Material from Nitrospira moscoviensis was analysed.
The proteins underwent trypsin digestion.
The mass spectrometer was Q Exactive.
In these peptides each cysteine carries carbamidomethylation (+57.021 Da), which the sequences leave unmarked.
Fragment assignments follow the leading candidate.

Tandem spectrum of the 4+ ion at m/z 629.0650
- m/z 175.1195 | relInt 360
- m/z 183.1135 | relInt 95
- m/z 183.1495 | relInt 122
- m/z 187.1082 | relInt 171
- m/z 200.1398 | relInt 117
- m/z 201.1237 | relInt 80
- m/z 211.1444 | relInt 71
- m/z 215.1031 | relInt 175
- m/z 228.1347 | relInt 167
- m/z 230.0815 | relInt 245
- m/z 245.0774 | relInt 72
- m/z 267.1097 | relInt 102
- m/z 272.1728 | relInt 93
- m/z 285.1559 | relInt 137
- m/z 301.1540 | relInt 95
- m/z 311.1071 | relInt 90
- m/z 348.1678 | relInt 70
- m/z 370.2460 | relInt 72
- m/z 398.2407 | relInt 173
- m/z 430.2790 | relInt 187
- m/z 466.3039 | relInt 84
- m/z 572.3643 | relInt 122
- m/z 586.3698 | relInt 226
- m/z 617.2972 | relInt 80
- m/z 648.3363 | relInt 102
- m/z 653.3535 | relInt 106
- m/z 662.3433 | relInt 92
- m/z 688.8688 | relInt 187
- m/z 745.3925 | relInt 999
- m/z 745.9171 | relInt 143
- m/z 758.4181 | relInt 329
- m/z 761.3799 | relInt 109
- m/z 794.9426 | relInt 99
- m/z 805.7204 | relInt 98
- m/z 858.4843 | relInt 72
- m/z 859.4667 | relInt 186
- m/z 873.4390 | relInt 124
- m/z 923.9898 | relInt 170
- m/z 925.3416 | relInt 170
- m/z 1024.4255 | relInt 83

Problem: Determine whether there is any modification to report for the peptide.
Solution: Yes. To be listed: deamidation on N15.

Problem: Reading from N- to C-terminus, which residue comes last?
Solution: R, that is, arginine.

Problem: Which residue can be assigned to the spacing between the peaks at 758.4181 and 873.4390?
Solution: That is a gap of 115.0209, so it matches asparagine (N) with deamidation (residue mass 115.0269).

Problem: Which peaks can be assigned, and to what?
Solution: y1 = 175.1195, y4 = 430.2790, y6 = 586.3698, y8 = 758.4181, y9 = 873.4390, y12^2 = 653.3535, y13^2 = 688.8688, y15^2 = 794.9426, y16^2 = 859.4667, y17^2 = 923.9898, b2 = 215.1031, b9 = 1024.4255, a2 = 187.1082, int(GVA) = 228.1347, int(DE) = 245.0774, int(EH) = 267.1097

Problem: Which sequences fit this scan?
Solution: VDEGEHEEVLAYLRN[Deamidated]GDGVALAR (confidence 98%)

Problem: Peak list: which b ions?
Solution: b2 and b9.

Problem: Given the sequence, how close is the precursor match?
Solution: Calc. m/z 629.0621, error +4.6 ppm.